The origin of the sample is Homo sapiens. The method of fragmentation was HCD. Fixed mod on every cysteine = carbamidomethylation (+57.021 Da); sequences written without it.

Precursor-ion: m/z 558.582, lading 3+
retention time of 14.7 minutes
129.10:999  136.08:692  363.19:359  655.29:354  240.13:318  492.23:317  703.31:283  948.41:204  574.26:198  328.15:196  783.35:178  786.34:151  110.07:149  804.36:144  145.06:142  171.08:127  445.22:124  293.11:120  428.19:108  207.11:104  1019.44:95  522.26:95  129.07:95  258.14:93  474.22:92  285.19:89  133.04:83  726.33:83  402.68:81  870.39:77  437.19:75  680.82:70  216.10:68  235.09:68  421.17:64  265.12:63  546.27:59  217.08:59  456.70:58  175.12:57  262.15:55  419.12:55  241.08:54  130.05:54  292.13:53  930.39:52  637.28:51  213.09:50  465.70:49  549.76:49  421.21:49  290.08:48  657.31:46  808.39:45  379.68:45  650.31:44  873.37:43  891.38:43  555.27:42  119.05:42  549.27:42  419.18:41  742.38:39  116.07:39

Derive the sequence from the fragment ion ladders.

The precursor ion (m/z 558.582, charge 3+) has a neutral mass of 1672.724 Da.

y series (read from the C-terminus; start 19.018, water plus a proton):
y2 235.09: +216.07 = a mass that would fit D + T, or E + S
y3 363.19: +128.10 = K
y4 492.23: +129.04 = E
y5 655.29: +163.06 = Y
y6 726.33: +71.04 = A
y7 783.35: +57.02 = G
y8 870.39: +87.04 = S
From the final y ion to the whole peptide (MH+): 803.34 = a gap, not read here

From a start of one proton (1.007), the b ions read from the N-terminal end:
b? 285.19: +284.18 = a mass that would fit K + R
b? 445.22: +160.03 = C(+57.02)
b? 574.26: +129.04 = E
b? 703.31: +129.05 = E
b? 804.36: +101.05 = T
b? 891.38: +87.02 = S
b? 948.41: +57.03 = G
b? 1019.44: +71.03 = A

What the steps support is (284.18 Da)CEETSGAYEK(216.07 Da); they leave the rest open.

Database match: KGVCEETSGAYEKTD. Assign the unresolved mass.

Gap 284.18 -> KGV (284.185)
Gap 216.07 -> TD (216.075)
Peptide mass: 1672.725 Da (calculated).

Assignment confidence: 99%
Peaks accounted for: y2 +TD at 235.09; y3 +K at 363.19; y4 +E at 492.23; y5 +Y at 655.29; y5++ at 328.15; y6 +A at 726.33; y7 +G at 783.35; y8 +S at 870.39; b3 +KGV at 285.19; b4 +C at 445.22; b5 +E at 574.26; b6 +E at 703.31; b7 +T at 804.36; b7++ at 402.68; b8 +S at 891.38; b9 +G at 948.41; b10 +A at 1019.44; y2-H2O at 217.08; y4-H2O at 474.22; y5-H2O at 637.28; b7-H2O at 786.34; b8-H2O at 873.37; b8-H2O++ at 437.19; b9-H2O at 930.39; b9-H2O++ at 465.70; a5 at 546.27; internal GA at 129.07; internal SG at 145.06; internal SGA at 216.10; internal EK-H2O at 240.13; internal EK at 258.14; internal YE-CO at 265.12; internal CE at 290.08; internal GAY at 292.13; internal YE at 293.11; internal CEE at 419.12; internal GAYE at 421.17; internal YEKT at 522.26; imm. C(cam) at 133.04; imm. Y at 136.08